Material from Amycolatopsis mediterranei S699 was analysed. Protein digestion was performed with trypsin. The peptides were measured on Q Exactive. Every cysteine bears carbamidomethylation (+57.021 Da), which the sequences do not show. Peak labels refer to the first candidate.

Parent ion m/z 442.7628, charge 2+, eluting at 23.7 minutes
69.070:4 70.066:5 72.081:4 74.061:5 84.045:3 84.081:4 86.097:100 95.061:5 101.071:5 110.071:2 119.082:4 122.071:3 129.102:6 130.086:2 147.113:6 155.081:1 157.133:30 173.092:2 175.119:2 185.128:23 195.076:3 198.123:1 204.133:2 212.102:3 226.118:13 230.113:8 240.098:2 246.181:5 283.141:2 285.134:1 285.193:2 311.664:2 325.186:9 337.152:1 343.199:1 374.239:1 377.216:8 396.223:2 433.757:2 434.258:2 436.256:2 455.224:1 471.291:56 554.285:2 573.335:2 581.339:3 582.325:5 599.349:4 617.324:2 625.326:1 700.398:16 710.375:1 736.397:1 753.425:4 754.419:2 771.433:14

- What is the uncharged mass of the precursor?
  Evaluating 2 × (m/z − 1.00728) gives 883.511 Da.

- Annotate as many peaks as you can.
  {"immonium P": 70.066, "immonium V": 72.081, "immonium T": 74.061, "immonium Q-NH3": 84.045, "immonium K-NH3": 84.081, "immonium L/I": 86.097, "immonium Q": 101.071, "y1-H2O": 129.102, "y1-NH3": 130.086, "y1": 147.113, "internal AT-H2O": 155.081, "a2": 157.133, "internal AT": 173.092, "b2": 185.128, "internal QP-CO": 198.123, "internal TQ-H2O": 212.102, "internal QP": 226.118, "internal TQ": 230.113, "y2": 246.181, "internal PQV": 325.186, "y3": 374.239, "y7-H2O^2+": 377.216, "b4-H2O": 396.223, "precursor-H2O^2+": 433.757, "internal TQPQ": 455.224, "y4": 471.291, "y5-NH3": 582.325, "y5": 599.349, "y6": 700.398, "y7-H2O": 753.425, "y7": 771.433}

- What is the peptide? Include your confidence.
  IATQPQVK 99%

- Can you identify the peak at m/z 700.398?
  Ion: y6. m/z: 700.398. Corresponds to the last 6 residues (TQPQVK), charge 1+.

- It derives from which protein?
  Membrane spanning protein (RAM_02195, A0A9R0NQV5), residues 108 to 115.